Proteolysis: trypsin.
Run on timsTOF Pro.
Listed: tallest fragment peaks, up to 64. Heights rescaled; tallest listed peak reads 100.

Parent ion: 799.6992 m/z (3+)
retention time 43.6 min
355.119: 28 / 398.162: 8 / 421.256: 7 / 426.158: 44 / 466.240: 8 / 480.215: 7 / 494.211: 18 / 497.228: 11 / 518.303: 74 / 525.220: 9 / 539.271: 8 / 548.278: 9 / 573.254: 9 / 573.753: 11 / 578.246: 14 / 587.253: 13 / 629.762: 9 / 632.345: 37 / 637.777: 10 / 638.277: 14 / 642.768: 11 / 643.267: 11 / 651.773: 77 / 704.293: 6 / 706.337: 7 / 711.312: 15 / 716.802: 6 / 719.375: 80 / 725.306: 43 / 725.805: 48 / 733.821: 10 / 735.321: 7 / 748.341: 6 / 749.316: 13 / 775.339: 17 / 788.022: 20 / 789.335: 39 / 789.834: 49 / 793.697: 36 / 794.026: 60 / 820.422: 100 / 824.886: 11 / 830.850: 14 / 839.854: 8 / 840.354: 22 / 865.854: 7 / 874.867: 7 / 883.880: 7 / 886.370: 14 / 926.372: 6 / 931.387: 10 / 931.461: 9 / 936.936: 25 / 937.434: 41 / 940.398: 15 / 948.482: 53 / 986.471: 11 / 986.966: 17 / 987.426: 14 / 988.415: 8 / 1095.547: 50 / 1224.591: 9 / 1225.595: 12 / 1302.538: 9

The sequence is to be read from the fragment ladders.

The neutral mass is 2396.076 Da for the 3+ precursor at m/z 799.6992.

y series, read from the C-terminus, beginning at water plus a proton (19.018):
y 421.256: +402.238 = a stretch that the mass alone does not identify
y 518.303: +97.047 = P
y 632.345: +114.042 = N
y 719.375: +87.030 = S
y 820.422: +101.047 = T
y 948.482: +128.060 = Q
y 1095.547: +147.065 = F
y 1224.591: +129.044 = E
Remaining mass between the last y ion and MH+: 1172.49 = a stretch that the mass alone does not identify

b series, N-terminal residue first, counted from a proton (1.007):
b 355.119: +354.112 = a stretch that the mass alone does not identify
b 426.158: +71.039 = A
b 525.220: +99.062 = V
b 749.316: +224.096 = possibly H + S (order not shown)
b 886.370: +137.054 = H
b 987.426: +101.056 = T
b 1302.538: +315.112 = possibly E + W (order not shown)

Between the cleavages of b 987.426 and y 1224.591, by the precursor mass: 186.07 = W

That gives [354.112 Da]AV[224.096 Da]HTWEFQTSNP[402.238 Da]; these steps do not settle the rest.

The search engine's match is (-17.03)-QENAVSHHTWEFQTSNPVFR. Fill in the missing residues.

(-17.03)-QEN accounts for the 354.112 gap (calc. 354.118).
SH accounts for the 224.096 gap (calc. 224.091).
VFR accounts for the 402.238 gap (calc. 402.238).
Whole peptide: calculated 2396.093 Da, measured 2396.076.

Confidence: very strong, 99%
Annotated peaks: 421.256 y3+; 518.303 y4+; 632.345 y5+; 719.375 y6+; 820.422 y7+; 948.482 y8+; 1095.547 y9+; 548.278 y9++; 1224.591 y10+; 824.886 y13++; 936.936 y15++; 986.471 y16++; 355.119 b3+; 426.158 b4+; 525.220 b5+; 749.316 b7+; 886.370 b8+; 987.426 b9+; 494.211 b9++; 587.253 b10++; 1302.538 b11+; 651.773 b11++; 725.306 b12++; 789.335 b13++; 839.854 b14++; 940.398 b16++; 931.461 y8-NH3+; 539.271 y9-H2O++; 578.246 b10-H2O++; 642.768 b11-H2O++; 643.267 b11-NH3++; 716.802 b12-NH3++; 830.850 b14-H2O++; 874.867 b15-NH3++; 931.387 b16-H2O++; 398.162 a4+; 497.228 a5+; 793.697 precursor-H2O+++; 794.026 precursor-NH3+++; 725.805 b12++ iso1; 789.834 b13++ iso1; 937.434 y15++ iso1; 986.966 y16++ iso1; 1225.595 y10+ iso1